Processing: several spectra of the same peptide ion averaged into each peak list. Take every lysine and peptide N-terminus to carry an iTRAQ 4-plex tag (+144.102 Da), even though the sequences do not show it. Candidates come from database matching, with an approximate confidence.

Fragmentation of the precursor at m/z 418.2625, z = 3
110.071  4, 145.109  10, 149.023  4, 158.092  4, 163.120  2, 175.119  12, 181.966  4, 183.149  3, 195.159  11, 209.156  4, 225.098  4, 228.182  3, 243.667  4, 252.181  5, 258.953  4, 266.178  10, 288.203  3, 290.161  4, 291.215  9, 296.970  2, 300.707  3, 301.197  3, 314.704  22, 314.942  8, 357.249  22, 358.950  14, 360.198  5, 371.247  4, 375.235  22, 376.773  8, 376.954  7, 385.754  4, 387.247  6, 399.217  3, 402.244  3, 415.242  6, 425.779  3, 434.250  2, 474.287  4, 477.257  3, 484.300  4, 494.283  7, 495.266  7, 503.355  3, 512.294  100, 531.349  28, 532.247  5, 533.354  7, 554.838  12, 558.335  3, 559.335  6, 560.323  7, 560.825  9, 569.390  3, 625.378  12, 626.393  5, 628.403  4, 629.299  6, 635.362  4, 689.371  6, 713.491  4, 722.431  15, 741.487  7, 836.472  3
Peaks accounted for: 175.119 (y1 +R), 288.203 (y2 +L), 375.235 (y3 +S), 512.294 (y4 +H), 625.378 (y5 +I), 722.431 (y6 +P), 836.472 (y7 +N), 209.156 (b1++ +K), 531.349 (b2 +N), 266.178 (b2++), 628.403 (b3 +P), 314.704 (b3++), 741.487 (b4 +I), 371.247 (b4++), 158.092 (y1-NH3), 494.283 (y4-H2O), 495.266 (y4-NH3), 474.287 (b6-H2O++), 503.355 (a2), 713.491 (a4), 225.098 (int(HS)), 110.071 (H immonium), 145.109 (whole tag)
Candidate: KNPIHSLR
Probability: 0.99
Formula: C50[13C]6H97N17[15N]2O13
Share of listed intensity explained: 56%

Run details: Origin (species): Plasmodium falciparum. How were the ions fragmented? By HCD.